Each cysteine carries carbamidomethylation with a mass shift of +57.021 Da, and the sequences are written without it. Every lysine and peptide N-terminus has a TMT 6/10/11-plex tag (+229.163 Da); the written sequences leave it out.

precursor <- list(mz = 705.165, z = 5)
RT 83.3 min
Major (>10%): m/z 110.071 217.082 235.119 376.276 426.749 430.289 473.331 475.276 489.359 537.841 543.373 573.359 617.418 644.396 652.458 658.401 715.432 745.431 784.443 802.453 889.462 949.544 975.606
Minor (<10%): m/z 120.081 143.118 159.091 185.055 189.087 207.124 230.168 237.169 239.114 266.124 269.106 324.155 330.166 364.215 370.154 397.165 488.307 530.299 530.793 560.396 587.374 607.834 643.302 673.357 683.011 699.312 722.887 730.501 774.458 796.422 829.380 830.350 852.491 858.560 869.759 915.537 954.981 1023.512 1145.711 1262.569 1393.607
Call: TVLDSGISELMTHMWFVMHQPHAGNPK
Conf.: 99%
Modifications: only the fixed ones | Chemical formula: C152[13C]8H247N39[15N]2O42S3 | Calculated monoisotopic mass: 3520.7824 Da | Explained intensity: 75% | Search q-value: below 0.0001 | Protein: Alpha-crystallin A chain (Cryaa, P24622) | Organism: Mus musculus | Observed mass: 3520.789 Da
Assignments: immonium H 110.071, immonium F 120.081, immonium W 159.091, internal-SE-CO 189.087, internal-PH-CO 207.124, internal-SE 217.082, cleaved tag 230.168, internal-PH 235.119, y2++ 237.169, internal-TH 239.114, internal-HQ 266.124, internal-HM 269.106, internal-ISE 330.166, internal-MTH 370.154, y1 376.276, internal-MHQ 397.165, y6++ 426.749, b2 430.289, y2 473.331, y7++ 475.276, y8-NH3++ 530.793, b3 543.373, y3 587.374, y9++ 607.834, y4 644.396, b4 658.401, y10++ 673.357, y5 715.432, y11++ 722.887, b5 745.431, a6 774.458, b6-H2O 784.443, y12++ 796.422, b6 802.453, y6 852.491, y20+++ 869.759, y13++ 889.462, b7 915.537, y7 949.544, y14++ 954.981, y15++ 1023.512

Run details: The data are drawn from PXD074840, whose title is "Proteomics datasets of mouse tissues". Organism: Mus musculus. Sample details: strain: C57BL/6N; sex: male and female mixed in TMT set. The peptides result from digestion with trypsin. Acquired on Orbitrap Exploris 240 with HCD.